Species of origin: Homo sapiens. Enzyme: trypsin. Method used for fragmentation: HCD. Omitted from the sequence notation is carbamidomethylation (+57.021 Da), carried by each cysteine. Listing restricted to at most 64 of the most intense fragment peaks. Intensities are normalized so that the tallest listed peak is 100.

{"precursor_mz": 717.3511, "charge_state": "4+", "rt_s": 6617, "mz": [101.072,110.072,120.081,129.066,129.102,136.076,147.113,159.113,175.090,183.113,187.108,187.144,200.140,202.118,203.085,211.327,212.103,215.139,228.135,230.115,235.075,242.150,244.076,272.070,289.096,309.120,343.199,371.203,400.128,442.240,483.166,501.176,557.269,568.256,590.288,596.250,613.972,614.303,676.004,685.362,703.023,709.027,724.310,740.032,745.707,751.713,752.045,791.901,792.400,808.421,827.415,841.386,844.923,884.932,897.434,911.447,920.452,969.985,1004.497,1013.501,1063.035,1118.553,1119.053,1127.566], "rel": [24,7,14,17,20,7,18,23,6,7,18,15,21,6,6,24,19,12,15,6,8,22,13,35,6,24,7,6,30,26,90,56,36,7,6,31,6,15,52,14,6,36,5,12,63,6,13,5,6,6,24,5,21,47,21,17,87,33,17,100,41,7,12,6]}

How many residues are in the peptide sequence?
26 amino acid residues.

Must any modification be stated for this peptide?
Yes, the peptide is modified: cyclisation to pyroglutamate on the N-terminus.

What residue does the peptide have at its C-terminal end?
K = lysine.

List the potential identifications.
(pyro)-QCQTLQVSVADAEQRGENALKDAHSK, 99%

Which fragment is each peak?
1013.50 [y19^2], 483.17 [b4-H2O], 920.45 [y17^2], 501.18 [b4], 676.00 [y19^3], 884.93 [y16^2], 1063.04 [y20^2], 709.03 [y20^3], 557.27 [y5], 272.07 [b2], 969.99 [y18^2], 596.25 [b5-H2O], 400.13 [b3], 442.24 [y4], 827.42 [y15^2], 101.07 [immonium Q], 159.11 [internal VS-CO], 242.15 [internal LQ], 200.14 [internal QV-CO], 129.10 [y1-H2O], 212.10 [internal QT-H2O], 147.11 [y1], 187.11 [internal VS], 911.45 [y17-H2O^2], 1004.50 [y19-H2O^2], 228.14 [internal QV], 187.14 [internal TL-CO], 685.36 [y6], 752.05 [y21^3+i], 244.08 [a2], 215.14 [internal TL], 1119.05 [y21-NH3^2+i], 1118.55 [y21-NH3^2], 110.07 [immonium H], 343.20 [internal QTL], 289.10 [internal CQ], 792.40 [y14^2+i], 371.20 [y3], 230.12 [internal QT], 751.71 [y21^3], 202.12 [internal QT-CO], 613.97 [y17^3], 590.29 [y16^3], 791.90 [y14^2], 724.31 [b6-H2O], 841.39 [b7]

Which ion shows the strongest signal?
m/z: 1013.501 | Ion: y19^2 | Description: the last 19 residues (SVADAEQRGENALKDAHSK), charge 2+